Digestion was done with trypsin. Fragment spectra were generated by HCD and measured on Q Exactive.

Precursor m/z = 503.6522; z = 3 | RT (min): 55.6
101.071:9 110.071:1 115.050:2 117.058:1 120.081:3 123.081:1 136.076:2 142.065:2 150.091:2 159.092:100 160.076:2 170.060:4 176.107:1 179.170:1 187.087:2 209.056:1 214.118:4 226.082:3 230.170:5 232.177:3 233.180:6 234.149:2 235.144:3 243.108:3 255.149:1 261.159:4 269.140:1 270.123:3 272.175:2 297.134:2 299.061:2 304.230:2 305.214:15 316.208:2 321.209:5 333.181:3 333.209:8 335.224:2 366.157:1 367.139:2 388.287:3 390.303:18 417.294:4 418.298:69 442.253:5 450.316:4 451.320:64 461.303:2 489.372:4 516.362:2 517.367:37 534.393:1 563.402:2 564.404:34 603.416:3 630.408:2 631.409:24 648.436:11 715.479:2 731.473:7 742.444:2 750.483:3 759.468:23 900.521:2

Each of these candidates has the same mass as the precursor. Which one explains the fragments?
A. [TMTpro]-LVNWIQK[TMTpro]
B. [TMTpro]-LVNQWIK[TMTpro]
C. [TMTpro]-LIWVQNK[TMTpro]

Chosen: B ([TMTpro]-LVNQWIK[TMTpro]). b and y ions with a match: 4 for A, 7 for B and 2 for C.

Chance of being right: 98%
Fragment assignments: 101.071 imm(Q) | 159.092 imm(W) | 214.118 VN internal | 243.108 NQ internal | 305.214 intact tag | 390.303 a1 | 418.298 b1 | 451.320 y1 | 489.372 a2 | 517.367 b2 | 564.404 y2 | 603.416 a3 | 631.409 b3 | 731.473 a4 | 742.444 b4-NH3 | 750.483 y3 | 759.468 b4